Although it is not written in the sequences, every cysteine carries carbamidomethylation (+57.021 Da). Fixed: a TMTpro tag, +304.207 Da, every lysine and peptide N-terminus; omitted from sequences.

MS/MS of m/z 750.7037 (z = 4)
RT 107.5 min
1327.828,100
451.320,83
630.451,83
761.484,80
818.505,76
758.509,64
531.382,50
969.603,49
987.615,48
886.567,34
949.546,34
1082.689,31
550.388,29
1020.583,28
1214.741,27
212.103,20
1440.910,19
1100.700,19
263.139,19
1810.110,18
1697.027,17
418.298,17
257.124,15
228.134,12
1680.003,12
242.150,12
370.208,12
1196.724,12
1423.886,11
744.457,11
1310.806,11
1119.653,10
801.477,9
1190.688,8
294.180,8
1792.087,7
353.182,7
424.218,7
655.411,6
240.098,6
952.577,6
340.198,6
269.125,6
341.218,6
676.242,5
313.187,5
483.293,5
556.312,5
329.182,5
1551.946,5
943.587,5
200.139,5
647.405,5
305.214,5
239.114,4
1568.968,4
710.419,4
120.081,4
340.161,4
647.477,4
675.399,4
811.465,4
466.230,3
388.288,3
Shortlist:
* ILVQQTLNILQQLAVAMGPNVK (prob. 99%)
Elemental formula: C123[13C]14H237N31[15N]4O36S | Monoisotopic mass: 2998.7862 Da | Matched intensity: 91% | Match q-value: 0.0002 | Protein match: Cytoskeleton-associated protein 5 (Ckap5, A0A8I6ALB1) | Organism: Rattus norvegicus | Order taken from the database: P19-N20
What each peak is: y1 (451.320), y2 (550.388), y4 (761.484), y5 (818.505), y6 (949.546), y7 (1020.583), y8 (1119.653), y9 (1190.688), b1 (418.298), b2 (531.382), b3 (630.451), b4 (758.509), b5 (886.567), b6 (987.615), b7 (1100.700), b8 (1214.741), b9 (1327.828), b10 (1440.910), b11 (1568.968), b12 (1697.027), b13 (1810.110), y3-NH3 (647.405), y4-NH3 (744.457), y5-NH3 (801.477), b6-H2O (969.603), b7-H2O (1082.689), b8-H2O (1196.724), b9-NH3 (1310.806), b10-NH3 (1423.886), b11-NH3 (1551.946), b12-NH3 (1680.003), b13-H2O (1792.087), int VQ-CO (200.139), int PN (212.103), int VQ (228.134), int LQ (242.150), int QQ (257.124), int GPN (269.125), int QLA (313.187), int TLN (329.182), int LVQ (341.218), int LQQ (370.208), int ILQQ (483.293), whole tag (305.214)

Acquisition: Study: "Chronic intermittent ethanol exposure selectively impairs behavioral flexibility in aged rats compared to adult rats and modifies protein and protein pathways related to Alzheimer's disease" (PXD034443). Sample source (organism): Rattus norvegicus. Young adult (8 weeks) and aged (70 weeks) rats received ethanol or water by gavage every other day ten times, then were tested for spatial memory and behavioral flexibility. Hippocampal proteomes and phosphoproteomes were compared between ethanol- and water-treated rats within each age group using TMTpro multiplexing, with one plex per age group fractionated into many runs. Sample details: material: hippocampus; time: young adult (8 weeks old at start); tmt mix: ethanol gavage and water gavage rats; fraction: 23. Enzyme: trypsin. Data were collected on Q Exactive HF.